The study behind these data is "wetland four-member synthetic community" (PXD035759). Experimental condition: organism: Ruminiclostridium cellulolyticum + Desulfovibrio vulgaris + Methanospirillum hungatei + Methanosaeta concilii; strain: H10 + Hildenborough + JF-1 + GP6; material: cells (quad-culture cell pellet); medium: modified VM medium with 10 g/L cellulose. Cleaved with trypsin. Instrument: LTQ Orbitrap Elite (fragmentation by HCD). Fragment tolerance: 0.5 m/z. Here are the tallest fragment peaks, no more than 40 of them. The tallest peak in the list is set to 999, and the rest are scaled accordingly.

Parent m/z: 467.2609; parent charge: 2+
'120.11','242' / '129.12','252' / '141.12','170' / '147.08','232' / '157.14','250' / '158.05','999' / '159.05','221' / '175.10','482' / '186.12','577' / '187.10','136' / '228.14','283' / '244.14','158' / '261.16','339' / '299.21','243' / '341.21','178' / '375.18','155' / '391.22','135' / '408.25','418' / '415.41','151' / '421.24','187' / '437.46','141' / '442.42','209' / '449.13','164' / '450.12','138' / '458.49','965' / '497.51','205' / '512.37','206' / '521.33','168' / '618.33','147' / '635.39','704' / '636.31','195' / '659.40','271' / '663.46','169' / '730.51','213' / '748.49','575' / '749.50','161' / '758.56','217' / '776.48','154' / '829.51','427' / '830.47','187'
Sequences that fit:
* NAINIFNK [very high, 99%]
PTMs: none
Calculated monoisotopic mass: 932.5080 Da
Share of listed intensity explained: 57%
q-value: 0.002
Measured neutral mass: 932.507 Da
Stretches of unproven order: N1-A2
Fragment annotation:
m/z 147.08: y1
m/z 261.16: y2
m/z 408.25: y3
m/z 521.33: y4
m/z 635.39: y5
m/z 748.49: y6
m/z 186.12: b2
m/z 299.21: b3
m/z 129.12: y1-H2O
m/z 244.14: y2-NH3
m/z 391.22: y3-NH3
m/z 618.33: y5-NH3
m/z 158.05: a2
m/z 458.49: prec-H2O++
m/z 120.11: immonium F
m/z 636.31: y5 13C
m/z 749.50: y6 13C